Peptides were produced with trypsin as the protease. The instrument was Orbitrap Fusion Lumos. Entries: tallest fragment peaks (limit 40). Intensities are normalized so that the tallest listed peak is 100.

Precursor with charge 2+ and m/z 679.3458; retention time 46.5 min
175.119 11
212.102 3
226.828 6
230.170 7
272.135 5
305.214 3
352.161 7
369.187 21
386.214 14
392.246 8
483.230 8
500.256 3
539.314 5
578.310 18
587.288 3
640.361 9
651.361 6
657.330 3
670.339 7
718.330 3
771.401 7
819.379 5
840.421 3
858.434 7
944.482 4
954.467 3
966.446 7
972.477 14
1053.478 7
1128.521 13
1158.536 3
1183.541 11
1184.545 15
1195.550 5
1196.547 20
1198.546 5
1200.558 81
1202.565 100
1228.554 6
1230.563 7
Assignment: [+304.2071]-SFTMSNPNR
Estimated probability: 0.99
Not ruled out: none in contention
Mods: a TMTpro tag on the N-terminus | Molecular formula: C51[13C]7H93N15[15N]2O18S | Calculated mass: 1356.6781 Da | Matched intensity: 32% | Order not shown by the fragments: P7-N8
Interpreted peaks:
- y1, 175.119
- y3, 386.214
- y4, 500.256
- y5, 587.288
- y6, 718.330
- y7, 819.379
- y8, 966.446
- b1, 392.246
- b2, 539.314
- b3, 640.361
- b4, 771.401
- b5, 858.434
- b6, 972.477
- y2-NH3, 272.135
- y3-NH3, 369.187
- y4-NH3, 483.230
- b5-H2O, 840.421
- b6-H2O, 954.467
- a6, 944.482
- precursor-H2O 2+, 670.339
- tag ion, 305.214